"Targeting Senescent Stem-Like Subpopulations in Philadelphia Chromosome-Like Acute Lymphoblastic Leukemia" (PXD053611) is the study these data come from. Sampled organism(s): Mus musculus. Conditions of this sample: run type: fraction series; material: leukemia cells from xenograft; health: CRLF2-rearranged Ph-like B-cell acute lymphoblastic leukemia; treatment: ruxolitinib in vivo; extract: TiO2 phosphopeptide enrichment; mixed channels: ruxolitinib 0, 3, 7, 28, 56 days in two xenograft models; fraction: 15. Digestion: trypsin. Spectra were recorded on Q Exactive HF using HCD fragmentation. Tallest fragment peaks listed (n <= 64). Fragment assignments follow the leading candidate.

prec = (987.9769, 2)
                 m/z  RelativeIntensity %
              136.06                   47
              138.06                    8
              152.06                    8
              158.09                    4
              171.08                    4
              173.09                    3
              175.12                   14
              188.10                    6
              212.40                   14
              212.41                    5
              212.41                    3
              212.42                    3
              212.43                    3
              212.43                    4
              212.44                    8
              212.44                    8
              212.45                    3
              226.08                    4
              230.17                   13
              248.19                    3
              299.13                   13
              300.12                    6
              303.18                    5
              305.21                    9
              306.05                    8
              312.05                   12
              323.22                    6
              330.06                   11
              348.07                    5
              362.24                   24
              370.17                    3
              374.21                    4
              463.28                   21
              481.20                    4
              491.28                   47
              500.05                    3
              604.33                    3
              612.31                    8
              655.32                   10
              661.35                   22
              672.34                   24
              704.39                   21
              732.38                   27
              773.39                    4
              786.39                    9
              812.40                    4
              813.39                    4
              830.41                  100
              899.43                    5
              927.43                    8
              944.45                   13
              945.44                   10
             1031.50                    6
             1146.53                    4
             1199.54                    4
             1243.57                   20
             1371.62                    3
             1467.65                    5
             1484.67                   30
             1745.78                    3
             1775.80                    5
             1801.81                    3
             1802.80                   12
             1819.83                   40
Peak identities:
m/z 175.12: y1 +R
m/z 303.18: y3 +GA
m/z 374.21: y4 +A
m/z 672.34: y7 +P[+15.9949]GQ
m/z 773.39: y8 +T
m/z 830.41: y9 +G
m/z 944.45: y10 +N
m/z 1243.57: y13 +P[+15.9949]GE
m/z 1371.62: y15 +GA
m/z 1484.67: y16 +P[+15.9949]
m/z 362.24: b1 +[+304.2071]-G
m/z 491.28: b2 +E
m/z 604.33: b3 +P[+15.9949]
m/z 661.35: b4 +G
m/z 732.38: b5 +A
m/z 1031.50: b8 +P[+15.9949]GE
m/z 158.09: y1-NH3
m/z 655.32: y7-NH3
m/z 812.40: y9-H2O
m/z 813.39: y9-NH3
m/z 927.43: y10-NH3
m/z 1467.65: y16-NH3
m/z 463.28: a2
m/z 704.39: a5
m/z 171.08: int. P[+15.9949]G
m/z 299.13: int. P[+15.9949]GQ
m/z 300.12: int. EP[+15.9949]G
m/z 370.17: int. P[+15.9949]GQA
m/z 305.21: tag ion
Suggested sequence: [+304.2071]-GEP[+15.9949]GAP[+15.9949]GENGTP[+15.9949]GQAGAR
Reliability: medium, 75%
Observed mass: 1973.939 Da